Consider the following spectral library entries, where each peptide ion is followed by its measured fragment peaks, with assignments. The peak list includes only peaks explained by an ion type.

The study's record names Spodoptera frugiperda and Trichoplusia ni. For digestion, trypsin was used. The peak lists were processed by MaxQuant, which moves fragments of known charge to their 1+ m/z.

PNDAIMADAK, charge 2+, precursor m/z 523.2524
-----
129.102|21 y1-H2O
147.113|11 y1
184.108|10 a2
212.103|28 b2
218.152|35 y2
300.156|6 internal DAI
310.104|6 b3-NH3
327.131|28 b3
333.176|10 y3
381.140|20 b4-NH3
398.168|22 b4
404.218|11 y4
535.252|38 y5
648.341|23 y6
713.337|8 b7
719.378|24 y7
834.404|48 y8
948.445|100 y9
1045.502|50 parent
-----
How sure: firm

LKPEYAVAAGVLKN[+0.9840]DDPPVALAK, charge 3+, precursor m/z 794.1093
-----
129.103|100 y1-H2O
147.113|6 y1
218.150|7 y2
242.187|16 b2
331.234|7 y3
390.165|15 internal PEY
402.270|9 y4
461.204|21 internal PEYA
560.269|10 internal PEYAV
695.446|100 y7
790.435|7 y16^2
810.473|9 y8
925.498|12 y9
1040.528|34 y10
1168.622|8 y11
1749.974|12 y18
1913.025|20 y19
2139.133|60 y21
-----
How sure: firm